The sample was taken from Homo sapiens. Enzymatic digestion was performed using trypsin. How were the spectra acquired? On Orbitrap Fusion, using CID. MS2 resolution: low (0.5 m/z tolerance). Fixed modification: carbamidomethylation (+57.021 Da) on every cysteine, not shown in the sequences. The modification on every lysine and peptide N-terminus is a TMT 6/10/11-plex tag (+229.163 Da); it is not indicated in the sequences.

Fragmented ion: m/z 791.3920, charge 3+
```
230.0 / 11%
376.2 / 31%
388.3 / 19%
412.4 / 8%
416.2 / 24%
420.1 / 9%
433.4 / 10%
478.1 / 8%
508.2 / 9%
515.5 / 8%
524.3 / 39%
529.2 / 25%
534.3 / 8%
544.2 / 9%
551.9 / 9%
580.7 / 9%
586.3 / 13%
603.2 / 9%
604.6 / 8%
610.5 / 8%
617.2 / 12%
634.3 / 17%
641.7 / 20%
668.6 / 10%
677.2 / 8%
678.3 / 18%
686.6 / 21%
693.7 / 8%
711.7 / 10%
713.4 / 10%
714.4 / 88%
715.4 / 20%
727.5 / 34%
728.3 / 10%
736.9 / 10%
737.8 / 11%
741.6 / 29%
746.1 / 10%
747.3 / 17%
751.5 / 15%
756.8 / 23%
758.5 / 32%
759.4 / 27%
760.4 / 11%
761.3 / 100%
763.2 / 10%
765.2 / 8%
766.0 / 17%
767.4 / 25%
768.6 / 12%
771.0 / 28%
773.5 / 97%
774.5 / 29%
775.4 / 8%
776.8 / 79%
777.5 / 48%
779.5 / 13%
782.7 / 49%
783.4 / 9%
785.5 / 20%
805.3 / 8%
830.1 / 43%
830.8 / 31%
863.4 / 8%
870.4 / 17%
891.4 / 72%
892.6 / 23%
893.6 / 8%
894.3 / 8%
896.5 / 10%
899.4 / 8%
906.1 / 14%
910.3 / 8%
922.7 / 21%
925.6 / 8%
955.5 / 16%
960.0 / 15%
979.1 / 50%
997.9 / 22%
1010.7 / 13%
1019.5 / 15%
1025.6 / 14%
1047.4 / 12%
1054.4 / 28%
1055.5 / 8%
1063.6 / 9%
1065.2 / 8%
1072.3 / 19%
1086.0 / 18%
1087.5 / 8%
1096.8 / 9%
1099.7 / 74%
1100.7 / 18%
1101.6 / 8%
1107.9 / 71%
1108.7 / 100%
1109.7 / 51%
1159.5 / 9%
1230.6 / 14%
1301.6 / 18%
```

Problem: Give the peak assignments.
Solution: y5 634.3 | y7 891.4 | y8 1047.4 | y8++ 524.3 | y13++ 737.8 | y15++ 830.1 | y17++ 922.7 | y18++ 979.1 | b2 416.2 | b3 529.2 | b4 586.3 | b5 714.4 | b8 955.5 | b9 1054.4 | b13++ 741.6 | b18++ 1019.5 | b19++ 1099.7 | y5-NH3 617.2 | a2 388.3 | parent-H2O+++ 785.5 | b5 M+1 715.4 | y7 M+1 892.6 | b9 M+1 1055.5

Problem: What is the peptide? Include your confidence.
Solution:
  GELGQPSGVAAERPCPTTCR	0.99